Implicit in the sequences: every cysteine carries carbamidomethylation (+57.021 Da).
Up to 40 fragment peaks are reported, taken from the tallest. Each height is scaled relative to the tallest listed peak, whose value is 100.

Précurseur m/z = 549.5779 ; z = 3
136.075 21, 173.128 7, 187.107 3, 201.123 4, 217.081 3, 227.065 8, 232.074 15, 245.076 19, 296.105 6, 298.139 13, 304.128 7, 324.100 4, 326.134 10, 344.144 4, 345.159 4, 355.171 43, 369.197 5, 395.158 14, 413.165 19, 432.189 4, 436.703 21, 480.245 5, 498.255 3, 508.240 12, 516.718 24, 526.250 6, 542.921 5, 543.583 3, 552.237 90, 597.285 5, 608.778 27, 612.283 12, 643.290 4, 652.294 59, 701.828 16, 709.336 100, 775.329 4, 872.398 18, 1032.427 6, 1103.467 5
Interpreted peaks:
y3 369.197
y6 612.283
y7 709.336
y7++ 355.171
y8 872.398
y8++ 436.703
y9 1032.427
y9++ 516.718
y10 1103.467
y10++ 552.237
y11++ 608.778
y12++ 652.294
y13++ 701.828
b2 245.076
b3 344.144
b7 775.329
y12-H2O++ 643.290
b2-H2O 227.065
b3-H2O 326.134
b4-H2O 413.165
b5-H2O 526.250
b6-H2O 597.285
a2 217.081
internal SI-CO 173.128
internal VS 187.107
internal SI 201.123
internal AC 232.074
internal CY-CO 296.105
internal CY 324.100
internal IAC 345.159
internal SIAC 432.189
imm. Y 136.075
Rank 1: EDVSIACYPGGEGHR [very strong]
Error: -2.2 ppm
Share of listed intensity explained: 90%
Measured neutral mass: 1645.712 Da

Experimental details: Experimental condition: run type: standard. Fragmentation type: HCD. Material: synthetic peptides.